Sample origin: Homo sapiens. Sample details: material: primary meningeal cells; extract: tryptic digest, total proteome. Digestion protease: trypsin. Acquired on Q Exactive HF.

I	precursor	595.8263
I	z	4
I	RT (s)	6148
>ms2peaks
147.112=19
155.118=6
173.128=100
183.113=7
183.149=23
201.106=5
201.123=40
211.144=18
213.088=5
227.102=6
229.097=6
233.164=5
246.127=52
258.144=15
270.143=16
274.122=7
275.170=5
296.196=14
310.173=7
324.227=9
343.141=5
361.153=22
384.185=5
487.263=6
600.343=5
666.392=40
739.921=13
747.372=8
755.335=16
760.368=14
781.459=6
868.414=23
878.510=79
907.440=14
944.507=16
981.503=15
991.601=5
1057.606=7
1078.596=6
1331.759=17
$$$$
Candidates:
1. SLC(+57.02)LSNGGIFPETHRPLLLQK (confidence 0.90)
Formula: C106H174N30O30S | Mass error: +1.2 ppm | Matched intensity: 58% | From protein: Mesoderm-specific transcript homolog protein (MEST, Q5EB52) | Protein positions: 172-192 | Taxon: Homo sapiens | Precursor neutral mass: 2379.276 Da | Residues whose order the peaks leave open: S1-L2, L4-I9, P11-L19
What each peak is:
ion	m/z
a2	173.128
internal-LC(+57.02)-CO	246.127
y11²⁺	666.392
b2	201.123
internal-PL-CO	183.149
b3	361.153
y1	147.112
internal-PL	211.144
y11	1331.759
y2-NH3	258.144
y12²⁺	739.921
internal-PLL	324.227
internal-LC(+57.02)	274.122
b2-H2O	183.113
internal-PE	227.102
b3-H2O	343.141
y2	275.170